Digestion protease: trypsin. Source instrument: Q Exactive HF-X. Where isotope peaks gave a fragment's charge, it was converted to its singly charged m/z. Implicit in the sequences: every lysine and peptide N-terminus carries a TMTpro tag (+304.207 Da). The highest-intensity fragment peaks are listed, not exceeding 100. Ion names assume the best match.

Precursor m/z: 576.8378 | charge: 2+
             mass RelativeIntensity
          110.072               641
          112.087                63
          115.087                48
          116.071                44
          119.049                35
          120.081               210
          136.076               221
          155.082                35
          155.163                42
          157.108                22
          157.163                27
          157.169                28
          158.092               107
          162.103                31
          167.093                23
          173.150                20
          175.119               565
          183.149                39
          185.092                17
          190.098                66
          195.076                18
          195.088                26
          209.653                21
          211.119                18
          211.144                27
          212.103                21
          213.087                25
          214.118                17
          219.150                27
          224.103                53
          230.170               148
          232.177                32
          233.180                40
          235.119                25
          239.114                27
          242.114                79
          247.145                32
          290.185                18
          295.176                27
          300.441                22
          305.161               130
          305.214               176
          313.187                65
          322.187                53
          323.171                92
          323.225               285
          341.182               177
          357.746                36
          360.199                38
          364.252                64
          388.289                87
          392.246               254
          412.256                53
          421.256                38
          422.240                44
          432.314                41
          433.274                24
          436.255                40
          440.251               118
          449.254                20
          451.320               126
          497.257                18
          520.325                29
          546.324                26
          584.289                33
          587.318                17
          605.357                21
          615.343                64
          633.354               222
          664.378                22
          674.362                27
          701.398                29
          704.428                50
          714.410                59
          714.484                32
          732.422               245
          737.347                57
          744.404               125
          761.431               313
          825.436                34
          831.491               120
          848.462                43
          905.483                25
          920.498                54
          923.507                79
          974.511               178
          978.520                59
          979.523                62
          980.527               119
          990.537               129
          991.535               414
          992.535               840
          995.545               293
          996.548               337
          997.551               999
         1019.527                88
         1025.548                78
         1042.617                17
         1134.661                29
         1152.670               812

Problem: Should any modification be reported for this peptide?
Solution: No modifications to list.

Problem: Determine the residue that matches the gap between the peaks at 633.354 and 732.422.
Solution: The step is 99.068; valine (V) has residue mass 99.068 and matches it.

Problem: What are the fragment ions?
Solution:
- 112.087: imm R-NH3
- 120.081: imm F
- 157.108: y1-H2O
- 158.092: y1-NH3
- 175.119: y1
- 224.103: internal-PGS-H2O
- 242.114: internal-PGS
- 295.176: y5-H2O++
- 305.161: y2-NH3
- 305.214: tag ion
- 322.187: y2
- 341.182: internal-PGSV
- 364.252: a1
- 392.246: b1
- 421.256: y3
- 440.251: internal-PGSVV
- 520.325: y4
- 546.324: b3
- 587.318: internal-PGSVVF
- 605.357: a4
- 615.343: b4-H2O
- 633.354: b4
- 664.378: y6
- 704.428: a5
- 714.410: b5-H2O
- 732.422: b5
- 744.404: y7-NH3
- 761.431: y7
- 831.491: b6
- 1152.670: precursor

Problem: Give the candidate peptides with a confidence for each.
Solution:
1) SPGSVVFR, very strong

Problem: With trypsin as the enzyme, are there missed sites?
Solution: It has none.

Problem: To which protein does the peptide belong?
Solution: Renin receptor (ATP6AP2, O75787), residues 24 to 31.

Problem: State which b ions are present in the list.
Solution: b1, b3, b4, b5 and b6.

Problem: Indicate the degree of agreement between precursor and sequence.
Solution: The mass error is -1.1 ppm, as the calculated m/z is 576.8385.